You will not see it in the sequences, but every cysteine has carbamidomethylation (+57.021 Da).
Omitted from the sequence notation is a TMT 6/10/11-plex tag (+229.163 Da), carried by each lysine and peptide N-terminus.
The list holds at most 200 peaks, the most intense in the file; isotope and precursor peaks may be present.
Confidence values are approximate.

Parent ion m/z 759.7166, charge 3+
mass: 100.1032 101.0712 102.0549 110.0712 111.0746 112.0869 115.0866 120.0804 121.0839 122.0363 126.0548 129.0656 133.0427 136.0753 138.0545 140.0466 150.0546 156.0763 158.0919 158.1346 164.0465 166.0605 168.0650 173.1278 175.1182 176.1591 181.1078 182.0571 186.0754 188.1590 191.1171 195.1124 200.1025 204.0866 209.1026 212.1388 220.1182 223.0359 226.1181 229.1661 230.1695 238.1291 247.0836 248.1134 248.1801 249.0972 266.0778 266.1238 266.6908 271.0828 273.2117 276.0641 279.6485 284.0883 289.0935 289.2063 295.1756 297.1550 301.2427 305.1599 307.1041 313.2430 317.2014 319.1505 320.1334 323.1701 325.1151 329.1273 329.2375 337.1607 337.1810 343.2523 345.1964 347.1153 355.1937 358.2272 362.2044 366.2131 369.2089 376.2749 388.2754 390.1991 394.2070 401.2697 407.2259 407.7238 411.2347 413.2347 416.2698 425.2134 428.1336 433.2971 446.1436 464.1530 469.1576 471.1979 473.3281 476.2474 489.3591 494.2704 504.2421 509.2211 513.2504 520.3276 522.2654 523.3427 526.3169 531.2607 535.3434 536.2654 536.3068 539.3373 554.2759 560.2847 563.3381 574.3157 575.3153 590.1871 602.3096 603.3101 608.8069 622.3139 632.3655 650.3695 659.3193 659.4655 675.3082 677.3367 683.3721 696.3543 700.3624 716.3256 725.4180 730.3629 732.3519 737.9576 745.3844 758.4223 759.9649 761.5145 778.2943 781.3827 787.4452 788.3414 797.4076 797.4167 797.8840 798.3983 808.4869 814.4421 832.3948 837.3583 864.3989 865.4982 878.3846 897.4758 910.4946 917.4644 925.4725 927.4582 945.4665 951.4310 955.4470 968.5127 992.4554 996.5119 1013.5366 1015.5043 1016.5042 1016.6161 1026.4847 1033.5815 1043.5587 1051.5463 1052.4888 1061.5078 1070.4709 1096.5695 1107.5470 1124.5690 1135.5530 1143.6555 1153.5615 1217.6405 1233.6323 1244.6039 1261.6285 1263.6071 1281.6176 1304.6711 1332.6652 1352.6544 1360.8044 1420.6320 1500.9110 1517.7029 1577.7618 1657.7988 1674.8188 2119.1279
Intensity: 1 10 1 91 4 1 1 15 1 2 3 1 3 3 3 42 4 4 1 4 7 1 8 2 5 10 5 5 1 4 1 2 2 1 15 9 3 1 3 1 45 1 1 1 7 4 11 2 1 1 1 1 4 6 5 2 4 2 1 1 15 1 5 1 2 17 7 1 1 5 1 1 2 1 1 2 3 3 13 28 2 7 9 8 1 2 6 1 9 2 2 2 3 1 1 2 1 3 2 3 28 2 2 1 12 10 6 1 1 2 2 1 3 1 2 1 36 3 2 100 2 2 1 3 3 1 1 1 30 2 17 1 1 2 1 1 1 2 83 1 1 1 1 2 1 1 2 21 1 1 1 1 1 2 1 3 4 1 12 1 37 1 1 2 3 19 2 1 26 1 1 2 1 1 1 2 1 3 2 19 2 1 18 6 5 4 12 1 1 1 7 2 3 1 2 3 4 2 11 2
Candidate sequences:
1. CNVPPQAQHAFDCFK, 99%
Mods: only the fixed ones | Chemical formula: C95[13C]8H155N25[15N]2O27S2 | Calculated monoisotopic mass: 2276.1236 Da | Share of listed intensity explained: 61% | Bond coverage: 14 of 14 | From protein: Cullin family profile domain-containing protein (NEMVEDRAFT_v1g191273, A7SM65) | Position in protein: 461-475 | Species: Nematostella vectensis | Order not shown by the fragments: none
Peak labels: [(376.2749, "y1"), (523.3427, "y2"), (683.3721, "y3"), (798.3983, "y4"), (945.4665, "y5"), (1016.5042, "y6"), (1153.5615, "y7"), (1281.6176, "y8"), (1352.6544, "y9"), (1577.7618, "y11"), (1674.8188, "y12"), (390.1991, "b1"), (504.2421, "b2"), (603.3101, "b3"), (700.3624, "b4"), (797.4167, "b5"), (925.4725, "b6"), (996.5119, "b7"), (1124.5690, "b8"), (1261.6285, "b9"), (1332.6652, "b10"), (797.8840, "b12²⁺"), (951.4310, "b14²⁺"), (927.4582, "y5-H2O"), (1135.5530, "y7-H2O"), (1263.6071, "y8-H2O"), (732.3519, "y10-NH3²⁺"), (1657.7988, "y12-NH3"), (1107.5470, "b8-NH3"), (1244.6039, "b9-NH3"), (622.3139, "b9-H2O²⁺"), (362.2044, "a1"), (476.2474, "a2"), (575.3153, "a3"), (897.4758, "a6"), (968.5127, "a7"), (1096.5695, "a8"), (1233.6323, "a9"), (1304.6711, "a10"), (181.1078, "HA-CO internal"), (195.1124, "PP internal"), (200.1025, "QA internal"), (209.1026, "HA internal"), (226.1181, "PQ internal"), (238.1291, "QH-CO internal"), (266.1238, "QH internal"), (276.0641, "DC internal"), (297.1550, "PQA internal"), (323.1701, "PPQ internal"), (337.1607, "AQH internal"), (394.2070, "PPQA internal"), (425.2134, "PQAQ internal"), (471.1979, "HAFD internal"), (522.2654, "PPQAQ internal"), (659.3193, "PPQAQH internal"), (101.0712, "immonium Q"), (110.0712, "immonium H"), (120.0804, "immonium F"), (133.0427, "immonium C(cam)"), (230.1695, "whole tag"), (111.0746, "immonium H iso1"), (121.0839, "immonium F iso1")]

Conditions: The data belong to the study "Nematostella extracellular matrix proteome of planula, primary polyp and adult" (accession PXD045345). Source organism: Nematostella vectensis. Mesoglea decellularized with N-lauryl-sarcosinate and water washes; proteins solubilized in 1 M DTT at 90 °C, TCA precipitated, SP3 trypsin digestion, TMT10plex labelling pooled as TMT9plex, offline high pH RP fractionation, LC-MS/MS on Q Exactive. Conditions of this sample: material: decellularized mesoglea (extracellular matrix). Digestion protease: trypsin. Mass spectrometer: Q Exactive.